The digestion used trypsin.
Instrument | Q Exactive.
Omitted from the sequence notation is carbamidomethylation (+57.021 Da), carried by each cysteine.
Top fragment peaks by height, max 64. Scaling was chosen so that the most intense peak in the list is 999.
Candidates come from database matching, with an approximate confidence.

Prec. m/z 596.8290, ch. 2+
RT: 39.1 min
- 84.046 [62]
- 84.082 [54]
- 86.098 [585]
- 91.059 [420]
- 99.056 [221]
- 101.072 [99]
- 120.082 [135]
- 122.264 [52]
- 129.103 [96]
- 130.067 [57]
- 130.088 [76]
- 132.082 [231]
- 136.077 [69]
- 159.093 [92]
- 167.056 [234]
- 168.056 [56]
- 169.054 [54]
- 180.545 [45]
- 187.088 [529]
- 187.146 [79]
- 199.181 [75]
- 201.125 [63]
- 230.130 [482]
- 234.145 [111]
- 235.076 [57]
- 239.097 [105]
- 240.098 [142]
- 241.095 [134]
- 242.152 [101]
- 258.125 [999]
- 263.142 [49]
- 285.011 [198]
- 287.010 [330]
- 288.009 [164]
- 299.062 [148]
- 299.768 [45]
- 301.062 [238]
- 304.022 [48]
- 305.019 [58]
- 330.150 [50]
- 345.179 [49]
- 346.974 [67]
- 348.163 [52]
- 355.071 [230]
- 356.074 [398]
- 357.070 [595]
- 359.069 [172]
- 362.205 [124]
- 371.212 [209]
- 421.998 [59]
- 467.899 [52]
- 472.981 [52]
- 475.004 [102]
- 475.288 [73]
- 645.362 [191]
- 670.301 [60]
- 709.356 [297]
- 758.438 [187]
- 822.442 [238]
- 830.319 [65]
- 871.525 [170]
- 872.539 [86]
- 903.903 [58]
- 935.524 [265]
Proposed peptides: {"AWLLSM(+15.99)IQSK": 0.99}
Mods: oxidation on M6
Intensity explained: 42%
Bonds covered: 6 of 9
Residues the ladder does not order: A1-W2, S5-M6, S9-K10
Marked peaks:
ion	m/z
b2	258.13
imm L/I	86.10
a2	230.13
y6	709.36
y8	935.52
y7	822.44
b3	371.21
y6-CH4SO	645.36
y7-CH4SO	758.44
y8-CH4SO	871.53
y3	362.21
y2	234.15
imm Q	101.07
y1-H2O	129.10
imm W	159.09
y1-NH3	130.09
y4	475.29
imm Q-NH3	84.05
imm K-NH3	84.08
y3-NH3	345.18